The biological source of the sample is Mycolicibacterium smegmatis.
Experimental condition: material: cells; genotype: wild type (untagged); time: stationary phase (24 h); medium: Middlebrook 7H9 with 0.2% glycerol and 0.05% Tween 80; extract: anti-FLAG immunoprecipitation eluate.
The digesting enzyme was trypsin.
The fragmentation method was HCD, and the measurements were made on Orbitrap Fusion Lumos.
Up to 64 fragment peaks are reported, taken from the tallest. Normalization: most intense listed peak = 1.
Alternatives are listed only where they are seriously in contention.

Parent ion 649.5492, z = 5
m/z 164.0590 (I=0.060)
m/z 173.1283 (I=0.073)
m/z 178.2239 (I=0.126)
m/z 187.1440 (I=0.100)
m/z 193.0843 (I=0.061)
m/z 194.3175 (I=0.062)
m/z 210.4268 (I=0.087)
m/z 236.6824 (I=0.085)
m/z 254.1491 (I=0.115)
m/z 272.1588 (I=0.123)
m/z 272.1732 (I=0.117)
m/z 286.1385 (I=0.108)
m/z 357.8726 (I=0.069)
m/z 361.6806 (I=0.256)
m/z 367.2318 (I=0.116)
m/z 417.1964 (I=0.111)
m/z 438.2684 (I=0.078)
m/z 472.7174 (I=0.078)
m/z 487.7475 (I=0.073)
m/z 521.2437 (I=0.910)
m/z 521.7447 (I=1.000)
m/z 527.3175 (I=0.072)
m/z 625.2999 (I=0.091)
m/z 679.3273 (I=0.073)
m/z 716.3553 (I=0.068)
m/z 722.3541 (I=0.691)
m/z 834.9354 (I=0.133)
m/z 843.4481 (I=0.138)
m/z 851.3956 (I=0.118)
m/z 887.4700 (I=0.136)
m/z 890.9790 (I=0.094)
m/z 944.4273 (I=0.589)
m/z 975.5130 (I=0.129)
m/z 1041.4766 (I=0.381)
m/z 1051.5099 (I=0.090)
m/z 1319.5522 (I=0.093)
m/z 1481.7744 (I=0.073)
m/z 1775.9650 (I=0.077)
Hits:
  WIADKTNPGLLHPIEPPSLLSIEPPDHTR (prob. 0.60)
Neutral mass: 3242.710 Da
Fragment assignments: a(2) 272.1732 | y(6)²⁺ 361.6806 | y(7)-H2O²⁺ 417.1964 | y(5) 625.2999 | y(6) 722.3541 | b(15)-NH3²⁺ 834.9354 | b(15)²⁺ 843.4481 | y(7) 851.3956 | y(9) 1051.5099
Probable second peptide in the scan: GLTLAAVDYPPDDELEAR (3+), giving b(3) 272.1588 | b(6) 527.3175 | y(8) 944.4273 | y(9) 1041.4766